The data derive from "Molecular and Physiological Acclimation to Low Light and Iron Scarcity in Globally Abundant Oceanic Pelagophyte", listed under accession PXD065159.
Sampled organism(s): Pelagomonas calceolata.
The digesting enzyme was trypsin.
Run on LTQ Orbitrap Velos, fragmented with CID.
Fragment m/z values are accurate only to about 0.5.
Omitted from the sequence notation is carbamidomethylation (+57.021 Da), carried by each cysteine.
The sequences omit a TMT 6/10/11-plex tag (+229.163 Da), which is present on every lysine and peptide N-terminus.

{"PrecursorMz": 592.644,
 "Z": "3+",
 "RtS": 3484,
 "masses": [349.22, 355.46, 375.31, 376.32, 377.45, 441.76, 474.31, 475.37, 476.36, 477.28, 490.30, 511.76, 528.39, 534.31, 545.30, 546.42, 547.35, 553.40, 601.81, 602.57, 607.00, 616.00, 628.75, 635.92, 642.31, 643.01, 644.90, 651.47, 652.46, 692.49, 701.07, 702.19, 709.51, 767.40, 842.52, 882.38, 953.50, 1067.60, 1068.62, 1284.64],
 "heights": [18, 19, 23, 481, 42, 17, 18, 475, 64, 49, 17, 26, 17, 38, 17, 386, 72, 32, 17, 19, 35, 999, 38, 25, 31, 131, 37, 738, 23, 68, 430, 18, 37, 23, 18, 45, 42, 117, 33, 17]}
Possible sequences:
* MGYWDANYAVK: 99%
PTMs: only the fixed ones
Molecular formula: C77[13C]8H124N16[15N]2O21S
Bonds covered: 7 of 10
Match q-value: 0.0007
Fragment assignments: y1 = 376.32 | y1 iso1 = 377.45 | y2 = 475.37 | y2 iso1 = 476.36 | b7++ = 534.31 | y3 = 546.42 | y3 iso1 = 547.35 | a3 = 553.40 | b8-H2O++ = 607.00 | b8++ = 616.00 | b9-H2O++ = 642.31 | b9++ = 651.47 | b10++ = 701.07 | y4 = 709.51 | b4 = 767.40 | b5 = 882.38 | b6 = 953.50 | b7 = 1067.60 | b7 iso1 = 1068.62